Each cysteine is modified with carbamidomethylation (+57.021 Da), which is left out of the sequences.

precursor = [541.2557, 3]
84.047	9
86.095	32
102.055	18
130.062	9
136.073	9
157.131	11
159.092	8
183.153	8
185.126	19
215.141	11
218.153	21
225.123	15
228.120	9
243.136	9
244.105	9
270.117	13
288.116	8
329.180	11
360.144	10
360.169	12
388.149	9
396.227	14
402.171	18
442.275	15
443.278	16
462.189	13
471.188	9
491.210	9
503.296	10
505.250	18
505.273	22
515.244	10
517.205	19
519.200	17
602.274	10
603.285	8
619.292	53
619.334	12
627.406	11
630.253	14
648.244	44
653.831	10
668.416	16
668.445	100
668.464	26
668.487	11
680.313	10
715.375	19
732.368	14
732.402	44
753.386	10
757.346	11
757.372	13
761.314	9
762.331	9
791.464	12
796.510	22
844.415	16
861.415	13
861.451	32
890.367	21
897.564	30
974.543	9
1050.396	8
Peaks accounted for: {"y2": 218.15, "y6": 619.29, "y7": 732.40, "y8": 861.42, "b5": 519.20, "b6": 648.24, "b7": 761.31, "b8": 890.37, "y3-H2O": 329.18, "y6-NH3": 602.27, "y7-NH3": 715.38, "y8-NH3": 844.42, "int GTE": 288.12, "immonium L/I": 86.10, "immonium E": 102.06, "immonium W": 159.09}
Sequences that fit:
  MSGGWELELNGTEAK 90%
Modified residues: none
Elemental formula: C69H108N18O25S
Share of listed intensity explained: 32%
Cleavages seen: 6 of 14
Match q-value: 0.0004
Protein: Complement component 1 Q subcomponent-binding protein, mitochondrial (C1QBP, Q07021)
Position in protein: 105-119
Measured neutral mass: 1620.745 Da

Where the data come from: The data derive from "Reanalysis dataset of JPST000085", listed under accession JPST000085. The biological source of the sample is Homo sapiens. Sample details: strain: 585A1 induced pluripotent stem cell line; material: cells. The digest was prepared with trypsin. Instrument for these spectra: TripleTOF 5600.